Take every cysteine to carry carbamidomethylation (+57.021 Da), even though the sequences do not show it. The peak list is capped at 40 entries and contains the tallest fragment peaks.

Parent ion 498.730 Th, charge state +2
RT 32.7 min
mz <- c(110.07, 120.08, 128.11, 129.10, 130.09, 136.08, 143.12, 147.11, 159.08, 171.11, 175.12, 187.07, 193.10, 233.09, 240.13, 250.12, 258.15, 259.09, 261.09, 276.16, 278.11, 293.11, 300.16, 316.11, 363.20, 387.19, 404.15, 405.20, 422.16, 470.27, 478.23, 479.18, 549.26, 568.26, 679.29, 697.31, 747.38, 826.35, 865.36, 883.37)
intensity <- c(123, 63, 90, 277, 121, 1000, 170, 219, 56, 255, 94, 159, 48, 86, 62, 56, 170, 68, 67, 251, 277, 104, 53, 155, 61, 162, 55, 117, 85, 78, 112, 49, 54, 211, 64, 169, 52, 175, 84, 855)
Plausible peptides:
1) LGEEYEEK, 0.99
Theoretical neutral mass: 995.4448 Da
Intensity explained: 79%
Backbone bonds with an ion: 7 of 7
Protein match: Lipocalin/cytosolic fatty-acid binding domain-containing protein (A0A8R1WQ37)
Position in protein: 66-73
Taxon: Bombyx mori
Measured neutral mass: 995.445 Da
Residues the ladder does not order: none
Fragment matches: y1 +K = 147.11, y2 +E = 276.16, y3 +E = 405.20, y4 +Y = 568.26, y5 +E = 697.31, y6 +E = 826.35, y7 +G = 883.37, b2 +LG = 171.11, b3 +E = 300.16, y1-H2O = 129.10, y1-NH3 = 130.09, y2-H2O = 258.15, y3-H2O = 387.19, y5-H2O = 679.29, y7-H2O = 865.36, a2 = 143.12, internal GE-CO = 159.08, internal GE = 187.07, internal EE = 259.09, internal EY = 293.11, internal GEE = 316.11, internal EEY-H2O = 404.15, internal EEY = 422.16, internal GEEY = 479.18, imm(Y) = 136.08

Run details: Sample organism: Bombyx mori. Sample details: material: whole animal; time: egg, freshly laid (white); stage: egg. The proteins underwent trypsin digestion. Data were collected with HCD fragmentation on Orbitrap Exploris 480.